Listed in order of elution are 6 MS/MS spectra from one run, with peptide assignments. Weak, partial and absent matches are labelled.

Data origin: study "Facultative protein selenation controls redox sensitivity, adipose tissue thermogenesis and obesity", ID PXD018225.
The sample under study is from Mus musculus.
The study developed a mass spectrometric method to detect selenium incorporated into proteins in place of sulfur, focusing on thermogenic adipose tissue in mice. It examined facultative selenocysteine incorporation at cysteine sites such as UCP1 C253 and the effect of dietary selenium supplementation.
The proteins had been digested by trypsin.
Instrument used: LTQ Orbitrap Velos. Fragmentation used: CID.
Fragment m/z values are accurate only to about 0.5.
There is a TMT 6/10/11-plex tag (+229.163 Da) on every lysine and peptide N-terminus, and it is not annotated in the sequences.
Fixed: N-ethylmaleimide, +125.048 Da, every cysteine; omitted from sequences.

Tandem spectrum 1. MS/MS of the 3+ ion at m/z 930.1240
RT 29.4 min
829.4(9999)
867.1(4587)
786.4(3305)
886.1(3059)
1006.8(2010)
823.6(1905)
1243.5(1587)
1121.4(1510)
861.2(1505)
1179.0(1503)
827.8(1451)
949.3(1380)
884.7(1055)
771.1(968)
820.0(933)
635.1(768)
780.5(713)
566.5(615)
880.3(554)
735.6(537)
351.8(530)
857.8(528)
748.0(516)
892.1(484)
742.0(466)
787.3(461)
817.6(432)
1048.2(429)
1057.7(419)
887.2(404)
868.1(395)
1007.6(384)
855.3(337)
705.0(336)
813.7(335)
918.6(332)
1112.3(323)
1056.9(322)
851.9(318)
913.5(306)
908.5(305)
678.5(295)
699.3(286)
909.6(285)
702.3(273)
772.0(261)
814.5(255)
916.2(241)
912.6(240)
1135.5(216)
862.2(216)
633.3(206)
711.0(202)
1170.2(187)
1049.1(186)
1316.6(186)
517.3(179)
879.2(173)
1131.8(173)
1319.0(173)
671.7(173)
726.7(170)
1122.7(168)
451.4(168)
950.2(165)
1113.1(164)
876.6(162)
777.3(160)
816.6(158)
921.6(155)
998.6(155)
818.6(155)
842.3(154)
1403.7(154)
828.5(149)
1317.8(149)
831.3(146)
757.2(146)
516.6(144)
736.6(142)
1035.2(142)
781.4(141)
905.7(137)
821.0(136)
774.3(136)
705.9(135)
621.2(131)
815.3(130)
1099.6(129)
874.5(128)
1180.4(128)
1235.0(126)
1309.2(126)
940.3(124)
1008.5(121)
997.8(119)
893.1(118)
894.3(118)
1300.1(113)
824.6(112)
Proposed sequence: KDAQMVHSNALNEDTQDELGD 99%
Cleavages seen: 14 of 20
Peak identities:
1135.5: y_10
829.4: y_15^2
702.3: b_2
351.8: b_2^2
566.5: b_6^2
678.5: b_8^2
735.6: b_9^2
771.1: b_10^2
827.8: b_11^2
884.7: b_12^2
949.3: b_13^2
1006.8: b_14^2
1121.4: b_16^2
1179.0: b_17^2
786.4: b_17^3
1243.5: b_18^2
867.1: b_19^3
886.1: b_20^3

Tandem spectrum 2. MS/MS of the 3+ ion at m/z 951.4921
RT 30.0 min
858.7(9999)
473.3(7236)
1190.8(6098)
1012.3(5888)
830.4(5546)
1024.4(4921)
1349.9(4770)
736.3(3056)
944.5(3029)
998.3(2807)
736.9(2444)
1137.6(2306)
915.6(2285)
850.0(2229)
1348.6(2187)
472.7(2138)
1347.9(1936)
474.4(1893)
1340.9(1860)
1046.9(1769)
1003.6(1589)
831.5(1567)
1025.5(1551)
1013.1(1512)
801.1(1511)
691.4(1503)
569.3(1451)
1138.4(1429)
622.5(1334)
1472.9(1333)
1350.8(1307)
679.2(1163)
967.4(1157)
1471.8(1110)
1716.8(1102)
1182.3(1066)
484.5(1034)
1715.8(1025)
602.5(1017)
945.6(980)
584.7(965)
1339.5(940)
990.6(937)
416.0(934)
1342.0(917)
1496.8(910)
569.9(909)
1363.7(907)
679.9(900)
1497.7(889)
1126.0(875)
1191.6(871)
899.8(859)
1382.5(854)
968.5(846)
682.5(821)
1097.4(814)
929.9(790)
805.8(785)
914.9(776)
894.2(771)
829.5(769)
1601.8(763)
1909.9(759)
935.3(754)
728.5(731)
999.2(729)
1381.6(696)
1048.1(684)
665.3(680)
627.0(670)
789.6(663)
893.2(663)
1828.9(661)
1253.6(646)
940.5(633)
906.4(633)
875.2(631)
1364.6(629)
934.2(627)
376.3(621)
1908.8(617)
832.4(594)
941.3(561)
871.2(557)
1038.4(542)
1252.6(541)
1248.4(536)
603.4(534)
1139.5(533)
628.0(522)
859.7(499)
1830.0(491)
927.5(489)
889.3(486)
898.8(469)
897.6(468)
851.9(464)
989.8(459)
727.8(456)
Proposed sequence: QKNN[Deamidated]GQNLDEDLGHCEPK 90%; else QKN[Deamidated]NGQNLDEDLGHCEPK 5%
Cleavages seen: 14 of 17
Peak identities, taking the likeliest candidate:
376.3: y_1
473.3: y_2
602.5: y_3
830.4: y_4
967.4: y_5
484.5: y_5^2
1024.4: y_6
1137.6: y_7
1252.6: y_8
627.0: y_8^2
1381.6: y_9
691.4: y_9^2
1496.8: y_10
1908.8: y_14
1248.4: y_17^2
829.5: b_3
944.5: b_4
472.7: b_4^2
622.5: b_7^2
679.2: b_8^2
1471.8: b_9
736.3: b_9^2
801.1: b_10^2
1715.8: b_11
858.7: b_11^2
1828.9: b_12
914.9: b_12^2
1126.0: b_15^2
1190.8: b_16^2
1363.7: y_9-18
682.5: y_9-18^2
927.5: b_4-17
569.3: y_7^2 or y_12-18^3
1012.3: b_14^2 or y_15^2
474.4: y_2 M+1
603.4: y_3 M+1
831.5: y_4 M+1
945.6: b_4 M+1
968.5: y_5 M+1
1025.5: y_6 M+1
1138.4: y_7 M+1
1364.6: y_9-18 M+1
1497.7: y_10 M+1
1716.8: b_11 M+1
1830.0: b_12 M+1
1909.9: y_14 M+1

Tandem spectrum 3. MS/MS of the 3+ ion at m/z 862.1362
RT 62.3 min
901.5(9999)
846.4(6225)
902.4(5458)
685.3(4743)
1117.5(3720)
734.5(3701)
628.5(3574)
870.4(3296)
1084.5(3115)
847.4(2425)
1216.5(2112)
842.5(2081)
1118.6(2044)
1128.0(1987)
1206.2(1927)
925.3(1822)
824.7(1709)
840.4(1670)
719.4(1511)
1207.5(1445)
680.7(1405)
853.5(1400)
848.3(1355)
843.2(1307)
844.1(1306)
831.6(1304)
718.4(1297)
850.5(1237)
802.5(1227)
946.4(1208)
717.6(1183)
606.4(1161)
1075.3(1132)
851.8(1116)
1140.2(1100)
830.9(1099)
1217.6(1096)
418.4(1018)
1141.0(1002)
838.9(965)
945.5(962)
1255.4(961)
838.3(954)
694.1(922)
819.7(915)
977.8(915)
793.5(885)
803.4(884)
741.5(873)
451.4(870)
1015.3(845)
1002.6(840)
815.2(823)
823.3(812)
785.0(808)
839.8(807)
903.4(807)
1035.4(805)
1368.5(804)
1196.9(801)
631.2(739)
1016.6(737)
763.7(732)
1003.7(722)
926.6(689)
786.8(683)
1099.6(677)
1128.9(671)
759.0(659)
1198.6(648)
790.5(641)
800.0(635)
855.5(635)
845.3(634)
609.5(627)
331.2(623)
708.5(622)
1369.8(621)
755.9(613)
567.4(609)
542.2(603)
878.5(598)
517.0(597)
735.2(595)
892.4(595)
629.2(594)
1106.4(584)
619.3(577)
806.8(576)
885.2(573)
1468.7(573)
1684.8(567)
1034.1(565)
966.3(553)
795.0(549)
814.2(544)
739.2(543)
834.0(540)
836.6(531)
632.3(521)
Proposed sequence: SSTTPVVPAEGLVN[Deamidated]GVGASGGVSGVR 80%; else none of these 20%
Peak identities:
331.2: y_3
418.4: y_4
631.2: y_7
718.4: y_8
846.4: y_10
945.5: y_11
1002.6: y_12
1117.5: y_13
1216.5: y_14
694.1: y_16^2
842.5: y_19^2
606.4: b_4
802.5: b_6
901.5: b_7
1255.4: b_11
628.5: b_11^2
734.5: b_13^2
870.4: b_16^2
977.8: b_19^2
1084.5: b_22^2
1128.0: b_23^2
1099.6: y_13-18
785.0: y_18-18^2
1075.3: b_22-18^2
1196.9: b_25-18^2
847.4: y_10 M+1
902.4: b_7 M+1
1118.6: y_13 M+1
1217.6: y_14 M+1

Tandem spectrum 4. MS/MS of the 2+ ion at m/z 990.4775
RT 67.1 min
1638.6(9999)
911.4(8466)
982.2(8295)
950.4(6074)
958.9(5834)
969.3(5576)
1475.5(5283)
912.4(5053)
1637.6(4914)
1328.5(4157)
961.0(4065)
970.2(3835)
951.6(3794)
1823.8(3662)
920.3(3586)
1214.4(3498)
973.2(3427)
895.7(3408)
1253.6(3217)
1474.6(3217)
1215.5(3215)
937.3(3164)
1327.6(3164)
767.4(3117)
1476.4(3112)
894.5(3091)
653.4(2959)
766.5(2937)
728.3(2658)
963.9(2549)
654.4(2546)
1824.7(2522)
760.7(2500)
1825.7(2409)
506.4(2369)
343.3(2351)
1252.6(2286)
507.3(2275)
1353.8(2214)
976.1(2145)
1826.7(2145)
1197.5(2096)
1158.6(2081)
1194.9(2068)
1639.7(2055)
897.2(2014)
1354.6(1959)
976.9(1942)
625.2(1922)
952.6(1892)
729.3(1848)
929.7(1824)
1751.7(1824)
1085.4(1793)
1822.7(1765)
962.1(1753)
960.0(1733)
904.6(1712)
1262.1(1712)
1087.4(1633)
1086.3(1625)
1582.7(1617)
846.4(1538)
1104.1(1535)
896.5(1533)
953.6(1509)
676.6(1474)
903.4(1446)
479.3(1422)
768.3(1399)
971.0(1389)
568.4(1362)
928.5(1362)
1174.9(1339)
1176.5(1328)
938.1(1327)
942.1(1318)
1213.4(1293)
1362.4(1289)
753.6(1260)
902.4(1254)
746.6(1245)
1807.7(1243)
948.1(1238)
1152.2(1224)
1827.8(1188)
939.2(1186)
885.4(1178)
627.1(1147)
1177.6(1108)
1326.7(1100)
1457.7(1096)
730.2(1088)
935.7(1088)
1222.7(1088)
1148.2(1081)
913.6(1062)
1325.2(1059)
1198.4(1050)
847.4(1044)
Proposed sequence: LYFLQ[Deamidated]CETCHSR 80%; else none of these 20%
Peak identities:
627.1: y_4
728.3: y_5
1085.4: y_7
1214.4: y_8
1327.6: y_9
1474.6: y_10
1637.6: y_11
343.3: b_1
506.4: b_2
653.4: b_3
766.5: b_4
895.7: b_5
1252.6: b_7
1353.8: b_8
1197.5: y_8-17
625.2: a_3
1198.4: y_8-17 M+1
1215.5: y_8 M+1
1354.6: b_8 M+1

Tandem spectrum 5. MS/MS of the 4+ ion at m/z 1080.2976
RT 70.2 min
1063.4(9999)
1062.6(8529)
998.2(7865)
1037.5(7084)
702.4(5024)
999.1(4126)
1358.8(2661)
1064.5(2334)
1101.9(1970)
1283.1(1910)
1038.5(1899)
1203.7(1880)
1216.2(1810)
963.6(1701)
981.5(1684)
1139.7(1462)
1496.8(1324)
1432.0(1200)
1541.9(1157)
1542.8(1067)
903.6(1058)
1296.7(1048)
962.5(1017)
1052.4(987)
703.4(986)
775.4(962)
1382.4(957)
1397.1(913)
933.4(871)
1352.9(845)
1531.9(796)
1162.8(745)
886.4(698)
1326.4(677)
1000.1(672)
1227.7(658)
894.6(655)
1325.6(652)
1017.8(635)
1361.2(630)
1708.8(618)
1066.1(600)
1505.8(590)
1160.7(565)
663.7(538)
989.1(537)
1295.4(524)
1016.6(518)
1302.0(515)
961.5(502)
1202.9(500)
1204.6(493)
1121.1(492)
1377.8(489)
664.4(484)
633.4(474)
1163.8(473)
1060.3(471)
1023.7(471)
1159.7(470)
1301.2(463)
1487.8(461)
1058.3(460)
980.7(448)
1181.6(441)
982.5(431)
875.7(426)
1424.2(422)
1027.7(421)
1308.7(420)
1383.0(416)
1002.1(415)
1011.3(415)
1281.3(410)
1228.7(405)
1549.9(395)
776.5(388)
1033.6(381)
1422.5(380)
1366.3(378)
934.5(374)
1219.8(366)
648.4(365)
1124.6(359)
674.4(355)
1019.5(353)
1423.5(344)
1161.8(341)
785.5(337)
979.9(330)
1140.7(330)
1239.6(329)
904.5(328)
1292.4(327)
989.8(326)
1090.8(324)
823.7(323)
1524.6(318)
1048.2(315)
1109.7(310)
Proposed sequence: ETPSCPKPVQ[Deamidated]DTQPPESPVENSEQLLQTNSGAVAR 25%; else ETPSCPKPVQDTQPPESPVEN[Deamidated]SEQLLQTNSGAVAR 15%; else ETPSCPKPVQDTQ[Deamidated]PPESPVENSEQLLQTNSGAVAR 10%; else ETPSCPKPVQDTQPPESPVENSEQ[Deamidated]LLQTNSGAVAR 10%; else none of these 40%
Peak identities, taking the likeliest candidate:
674.4: y_7
775.4: y_8
903.6: y_9
1016.6: y_10
1496.8: y_28^2
1203.7: b_17^2
1366.3: b_20^2
1239.6: y_12-18
1308.7: b_7-18
776.5: y_8 M+1
904.5: y_9 M+1

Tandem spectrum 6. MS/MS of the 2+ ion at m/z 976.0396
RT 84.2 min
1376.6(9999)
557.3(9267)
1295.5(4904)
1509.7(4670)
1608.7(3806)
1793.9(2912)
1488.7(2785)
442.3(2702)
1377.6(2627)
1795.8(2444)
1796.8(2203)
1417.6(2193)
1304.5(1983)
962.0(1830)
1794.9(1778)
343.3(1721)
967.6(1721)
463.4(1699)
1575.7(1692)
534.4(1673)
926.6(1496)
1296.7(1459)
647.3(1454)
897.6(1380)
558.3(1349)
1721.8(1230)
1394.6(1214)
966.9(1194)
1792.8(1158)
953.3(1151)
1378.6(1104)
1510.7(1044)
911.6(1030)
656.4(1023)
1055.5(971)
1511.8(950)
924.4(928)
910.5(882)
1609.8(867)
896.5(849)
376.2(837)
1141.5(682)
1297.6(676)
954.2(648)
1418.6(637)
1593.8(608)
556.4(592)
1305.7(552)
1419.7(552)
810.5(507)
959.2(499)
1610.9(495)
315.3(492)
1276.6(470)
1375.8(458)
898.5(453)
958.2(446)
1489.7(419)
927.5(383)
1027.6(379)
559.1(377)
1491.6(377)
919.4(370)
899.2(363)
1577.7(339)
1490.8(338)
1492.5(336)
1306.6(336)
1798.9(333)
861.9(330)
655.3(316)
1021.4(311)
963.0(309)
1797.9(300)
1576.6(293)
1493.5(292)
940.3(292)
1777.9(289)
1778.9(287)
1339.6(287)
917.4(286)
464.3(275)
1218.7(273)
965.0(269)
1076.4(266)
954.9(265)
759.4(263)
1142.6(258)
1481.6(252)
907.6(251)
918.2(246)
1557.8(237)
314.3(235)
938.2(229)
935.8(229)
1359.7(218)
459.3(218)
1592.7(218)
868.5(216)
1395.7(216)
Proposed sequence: LVDVEE[Dehydrated]MNYLASK 45%; else LVDVE[Dehydrated]EMNYLASK 45%
Peak identities, taking the likeliest candidate:
376.2: y_1
463.4: y_2
534.4: y_3
647.3: y_4
810.5: y_5
924.4: y_6
1055.5: y_7
1295.5: y_9
1394.6: y_10
1509.7: y_11
1608.7: y_12
343.3: b_1
442.3: b_2
557.3: b_3
656.4: b_4
896.5: b_6
1027.6: b_7
1141.5: b_8
1304.5: b_9
1417.6: b_10
1488.7: b_11
1575.7: b_12
1376.6: y_10-18
1491.6: y_11-18
1557.8: b_12-18
868.5: a_6
1276.6: a_9
966.9: prec-18^2
464.3: y_2 M+1
558.3: b_3 M+1
1142.6: b_8 M+1
1296.7: y_9 M+1
1305.7: b_9 M+1
1395.7: y_10 M+1
1418.6: b_10 M+1
1489.7: b_11 M+1
1492.5: y_11-18 M+1
1510.7: y_11 M+1
1576.6: b_12 M+1
1609.8: y_12 M+1